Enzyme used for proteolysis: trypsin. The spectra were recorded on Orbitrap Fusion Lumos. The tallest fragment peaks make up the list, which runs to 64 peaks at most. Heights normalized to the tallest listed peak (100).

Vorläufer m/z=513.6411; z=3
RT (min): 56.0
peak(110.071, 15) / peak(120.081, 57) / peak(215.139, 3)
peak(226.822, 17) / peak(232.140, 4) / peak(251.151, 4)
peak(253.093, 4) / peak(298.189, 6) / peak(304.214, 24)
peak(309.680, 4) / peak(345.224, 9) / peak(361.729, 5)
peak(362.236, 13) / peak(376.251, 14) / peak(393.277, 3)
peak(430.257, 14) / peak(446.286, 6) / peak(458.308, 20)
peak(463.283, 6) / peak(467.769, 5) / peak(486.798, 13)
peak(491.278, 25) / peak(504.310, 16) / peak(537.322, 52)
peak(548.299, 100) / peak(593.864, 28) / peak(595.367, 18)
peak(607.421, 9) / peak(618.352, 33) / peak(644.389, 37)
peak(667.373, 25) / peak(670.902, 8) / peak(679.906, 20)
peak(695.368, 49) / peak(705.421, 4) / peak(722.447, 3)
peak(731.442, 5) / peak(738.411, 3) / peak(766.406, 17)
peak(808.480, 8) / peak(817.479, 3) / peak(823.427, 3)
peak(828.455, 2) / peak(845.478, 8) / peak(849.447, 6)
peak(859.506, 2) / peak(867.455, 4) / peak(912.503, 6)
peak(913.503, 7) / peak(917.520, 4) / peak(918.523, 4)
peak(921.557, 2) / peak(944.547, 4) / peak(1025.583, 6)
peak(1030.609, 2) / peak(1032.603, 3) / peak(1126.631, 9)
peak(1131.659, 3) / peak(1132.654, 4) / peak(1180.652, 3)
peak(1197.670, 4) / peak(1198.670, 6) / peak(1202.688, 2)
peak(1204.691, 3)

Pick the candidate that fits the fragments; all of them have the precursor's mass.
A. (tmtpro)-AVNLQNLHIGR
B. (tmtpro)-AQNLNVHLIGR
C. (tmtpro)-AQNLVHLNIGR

The answer is B, (tmtpro)-AQNLNVHLIGR. Matching b and y ions: 6 for A, 13 for B and 8 for C.

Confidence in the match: 99%
Explained peaks: {"110.07": "Imm-H", "232.14": "y2", "298.19": "y5 2+", "345.22": "y3", "376.25": "b1", "458.31": "y4", "504.31": "b2", "595.37": "y5", "618.35": "b3", "731.44": "b4", "808.48": "y7", "817.48": "a5", "828.46": "b5-NH3", "845.48": "b5", "921.56": "y8", "944.55": "b6"}
Probably co-isolated: (tmtpro)-GEGFATLTIHDK(tmtpro)R [z=4] - b2 491.28, b3 548.30, y2 607.42, b4 695.37, y3 722.45, b5 766.41, y4 859.51, b6 867.46